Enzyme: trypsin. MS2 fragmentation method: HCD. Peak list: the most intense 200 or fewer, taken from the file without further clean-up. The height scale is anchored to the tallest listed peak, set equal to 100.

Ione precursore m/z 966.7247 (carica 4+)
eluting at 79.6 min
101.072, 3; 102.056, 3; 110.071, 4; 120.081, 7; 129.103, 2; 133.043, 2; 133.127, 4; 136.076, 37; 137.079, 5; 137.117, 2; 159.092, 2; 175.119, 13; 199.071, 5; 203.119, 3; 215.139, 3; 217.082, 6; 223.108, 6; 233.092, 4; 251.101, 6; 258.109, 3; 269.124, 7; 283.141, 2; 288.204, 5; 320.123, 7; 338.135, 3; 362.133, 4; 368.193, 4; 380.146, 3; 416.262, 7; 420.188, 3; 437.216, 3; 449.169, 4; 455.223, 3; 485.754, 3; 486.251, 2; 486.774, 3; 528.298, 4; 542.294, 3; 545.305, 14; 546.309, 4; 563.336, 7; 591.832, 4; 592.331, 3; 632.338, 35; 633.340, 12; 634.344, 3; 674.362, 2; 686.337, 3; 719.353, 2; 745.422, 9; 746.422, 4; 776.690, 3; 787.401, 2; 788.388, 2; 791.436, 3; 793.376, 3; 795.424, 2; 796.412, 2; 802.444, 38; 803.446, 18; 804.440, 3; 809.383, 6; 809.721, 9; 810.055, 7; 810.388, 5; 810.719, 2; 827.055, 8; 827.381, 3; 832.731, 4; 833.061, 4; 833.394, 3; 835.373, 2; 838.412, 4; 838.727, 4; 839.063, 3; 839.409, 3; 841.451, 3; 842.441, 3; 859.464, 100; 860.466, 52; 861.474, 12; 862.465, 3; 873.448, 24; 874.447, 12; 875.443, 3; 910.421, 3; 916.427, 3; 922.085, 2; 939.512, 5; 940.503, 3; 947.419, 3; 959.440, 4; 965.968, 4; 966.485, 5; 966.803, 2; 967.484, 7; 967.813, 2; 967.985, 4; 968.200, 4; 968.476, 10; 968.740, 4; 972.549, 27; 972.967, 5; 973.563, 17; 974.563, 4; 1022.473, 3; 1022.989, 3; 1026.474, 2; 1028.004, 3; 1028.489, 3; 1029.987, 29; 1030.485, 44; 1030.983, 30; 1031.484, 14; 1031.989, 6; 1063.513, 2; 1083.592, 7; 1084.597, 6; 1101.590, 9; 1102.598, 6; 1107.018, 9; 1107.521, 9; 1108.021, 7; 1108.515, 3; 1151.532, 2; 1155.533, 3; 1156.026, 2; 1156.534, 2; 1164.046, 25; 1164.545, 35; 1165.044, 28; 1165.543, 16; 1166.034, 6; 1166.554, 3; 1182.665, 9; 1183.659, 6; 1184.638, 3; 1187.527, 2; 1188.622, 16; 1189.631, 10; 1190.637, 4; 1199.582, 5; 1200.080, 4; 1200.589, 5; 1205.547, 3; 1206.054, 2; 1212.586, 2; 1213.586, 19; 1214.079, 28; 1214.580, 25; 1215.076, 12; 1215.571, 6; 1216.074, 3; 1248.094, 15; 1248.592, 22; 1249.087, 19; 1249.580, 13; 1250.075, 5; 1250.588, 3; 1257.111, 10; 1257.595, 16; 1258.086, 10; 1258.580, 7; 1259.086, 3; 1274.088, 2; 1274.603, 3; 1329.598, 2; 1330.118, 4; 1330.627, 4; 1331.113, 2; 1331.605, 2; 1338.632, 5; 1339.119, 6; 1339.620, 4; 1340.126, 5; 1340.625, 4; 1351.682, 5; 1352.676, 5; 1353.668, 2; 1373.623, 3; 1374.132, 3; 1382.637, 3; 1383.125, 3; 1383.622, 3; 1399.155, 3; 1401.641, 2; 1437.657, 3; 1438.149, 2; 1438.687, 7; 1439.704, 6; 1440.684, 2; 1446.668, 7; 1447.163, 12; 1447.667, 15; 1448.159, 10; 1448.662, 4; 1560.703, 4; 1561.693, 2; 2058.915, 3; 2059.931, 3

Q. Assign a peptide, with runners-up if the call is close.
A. YLPREVDPLVYNMSHEDPGNVSYSEIGGLSEQIR, secure, 99%

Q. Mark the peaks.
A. y(1) = 175.119, y(2) = 288.204, y(3) = 416.262, y(4) = 545.305, y(5) = 632.338, y(6) = 745.422, y(7) = 802.444, y(8) = 859.464, y(9) = 972.549, y(9)(2+) = 486.774, y(10) = 1101.590, y(11) = 1188.622, y(12) = 1351.682, b(7) = 873.448, b(8)(2+) = 485.754, b(9) = 1083.592, b(9)(2+) = 542.294, b(10) = 1182.665, b(10)(2+) = 591.832, b(17)(2+) = 1029.987, b(18)(3+) = 719.353, b(19)(2+) = 1107.018, b(20)(2+) = 1164.046, b(21)(2+) = 1213.586, b(21)(3+) = 809.383, b(23)(2+) = 1338.632, b(25)(2+) = 1446.668, y(8)-18 = 841.451, y(8)-17 = 842.441, y(25)-17(2+) = 1382.637, y(26)-18(2+) = 1438.687, b(13)-17(2+) = 787.401, b(20)-17(2+) = 1155.533, b(22)-18(2+) = 1248.094, b(23)-17(2+) = 1330.118, b(24)-17(2+) = 1373.623, b(25)-18(2+) = 1437.657, int(SE-18) = 199.071, int(SE) = 217.082, int(SY-28) = 223.108, int(SY-18) = 233.092, int(SY) = 251.101, int(EQ) = 258.109, int(PGN) = 269.124, int(SYS-18) = 320.123, int(SYS) = 338.135, int(YSE-18) = 362.133, int(PGNV) = 368.193, int(YSE) = 380.146, int(PGNVS) = 455.223, imm. Q = 101.072, imm. E = 102.056, imm. H = 110.071, imm. Y = 136.076, imm. Y iso1 = 137.079, b(8)(2+) iso1 = 486.251, y(4) iso1 = 546.309, b(10)(2+) iso1 = 592.331, y(5) iso1 = 633.340, y(5) iso2 = 634.344, y(6) iso1 = 746.422, y(7) iso1 = 803.446, b(21)(3+) iso1 = 809.721, b(21)(3+) iso2 = 810.055, b(21)(3+) iso3 = 810.388, y(8) iso1 = 860.466, y(8) iso2 = 861.474, b(7) iso1 = 874.447, b(7) iso2 = 875.443, b(17)(2+) iso1 = 1030.485, b(17)(2+) iso2 = 1030.983, b(17)(2+) iso3 = 1031.484, b(9) iso1 = 1084.597, y(10) iso1 = 1102.598, b(19)(2+) iso1 = 1107.521, b(19)(2+) iso2 = 1108.021, b(19)(2+) iso3 = 1108.515, b(20)-17(2+) iso1 = 1156.026, b(20)-17(2+) iso2 = 1156.534, b(20)(2+) iso1 = 1164.545, b(20)(2+) iso2 = 1165.044, b(20)(2+) iso3 = 1165.543, b(10) iso1 = 1183.659, y(11) iso1 = 1189.631, y(11) iso2 = 1190.637, b(21)(2+) iso1 = 1214.079, b(21)(2+) iso2 = 1214.580, b(21)(2+) iso3 = 1215.076, b(22)-18(2+) iso1 = 1248.592, b(22)-18(2+) iso2 = 1249.087, b(22)-18(2+) iso3 = 1249.580, b(23)-17(2+) iso1 = 1330.627, y(12) iso1 = 1352.676, b(24)-17(2+) iso1 = 1374.132, b(25)-18(2+) iso1 = 1438.149, b(25)(2+) iso1 = 1447.163, b(25)(2+) iso2 = 1447.667, b(25)(2+) iso3 = 1448.159

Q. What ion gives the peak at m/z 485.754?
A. The signal at m/z 485.754 is annotated b(8)(2+): the first 8 residues (YLPREVDP), charge 2+.